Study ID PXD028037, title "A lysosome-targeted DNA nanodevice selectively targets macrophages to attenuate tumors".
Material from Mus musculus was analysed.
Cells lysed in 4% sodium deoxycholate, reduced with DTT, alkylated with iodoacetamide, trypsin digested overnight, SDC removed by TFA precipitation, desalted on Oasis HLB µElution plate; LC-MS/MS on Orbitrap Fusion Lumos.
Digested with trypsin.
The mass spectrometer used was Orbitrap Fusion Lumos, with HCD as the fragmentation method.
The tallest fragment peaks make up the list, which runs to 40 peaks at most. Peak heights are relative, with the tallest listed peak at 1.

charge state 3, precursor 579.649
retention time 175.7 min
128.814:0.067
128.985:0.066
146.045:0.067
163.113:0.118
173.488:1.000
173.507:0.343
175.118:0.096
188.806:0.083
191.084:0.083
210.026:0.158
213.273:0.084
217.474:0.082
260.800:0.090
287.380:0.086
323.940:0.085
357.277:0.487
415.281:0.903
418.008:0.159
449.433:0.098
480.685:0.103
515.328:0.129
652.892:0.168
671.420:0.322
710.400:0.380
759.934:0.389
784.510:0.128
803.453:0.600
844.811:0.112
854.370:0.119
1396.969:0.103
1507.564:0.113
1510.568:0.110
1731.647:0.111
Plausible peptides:
1) MSVDNLATVIGVNLIR and a sodium ion in place of a proton (+21.982 Da), position not fixed by the fragments (0.90)
Labelled peaks:
175.118 → y1
515.328 → y4
671.420 → y6
784.510 → y7
710.400 → y13(2+)
759.934 → y14(2+)
803.453 → y15(2+)
854.370 → b8
191.084 → a2